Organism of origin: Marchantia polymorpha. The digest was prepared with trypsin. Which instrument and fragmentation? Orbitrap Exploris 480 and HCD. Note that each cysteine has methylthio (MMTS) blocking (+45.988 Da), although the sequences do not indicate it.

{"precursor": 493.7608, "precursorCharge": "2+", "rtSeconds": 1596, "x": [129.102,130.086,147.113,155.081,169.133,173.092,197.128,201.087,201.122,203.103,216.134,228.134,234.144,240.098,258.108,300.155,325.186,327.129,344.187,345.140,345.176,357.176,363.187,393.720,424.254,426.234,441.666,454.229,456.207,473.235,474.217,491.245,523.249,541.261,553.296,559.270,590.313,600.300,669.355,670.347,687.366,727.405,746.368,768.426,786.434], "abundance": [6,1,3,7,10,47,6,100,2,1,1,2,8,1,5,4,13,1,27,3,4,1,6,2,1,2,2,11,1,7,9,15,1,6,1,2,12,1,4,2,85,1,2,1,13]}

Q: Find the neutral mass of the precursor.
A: The calculation (m/z − 1.00728) × 2 returns 985.507 Da.

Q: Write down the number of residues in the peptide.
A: 9 residues.

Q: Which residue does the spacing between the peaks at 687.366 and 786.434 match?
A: The gap amounts to 99.068; the matching residue is valine (V) at residue mass 99.068.

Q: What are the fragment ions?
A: 129.10 y1-H2O, 130.09 y1-NH3, 147.11 y1, 169.13 internal VP-CO, 173.09 a2, 197.13 internal VP, 201.09 b2, 216.13 y2-H2O, 228.13 internal VQ, 234.14 y2, 240.10 internal QE-H2O, 258.11 internal QE, 300.16 b3, 325.19 internal PVQ, 327.13 internal QES-H2O, 344.19 y6++, 345.14 internal QES, 345.18 y3-H2O, 357.18 internal VQE, 363.19 y3, 393.72 y7++, 424.25 internal VPVQ, 454.23 internal PVQE, 473.24 y4-H2O, 474.22 y4-NH3, 491.25 y4, 541.26 internal PVQES, 590.31 y5, 669.36 y6-H2O, 687.37 y6, 768.43 y7-H2O, 786.43 y7

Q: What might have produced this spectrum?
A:
1. AEVPVQESK (confident, 99%)

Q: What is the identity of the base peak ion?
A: You are looking at b2 at m/z 201.087, which corresponds to the first 2 residues (AE), charge 1+.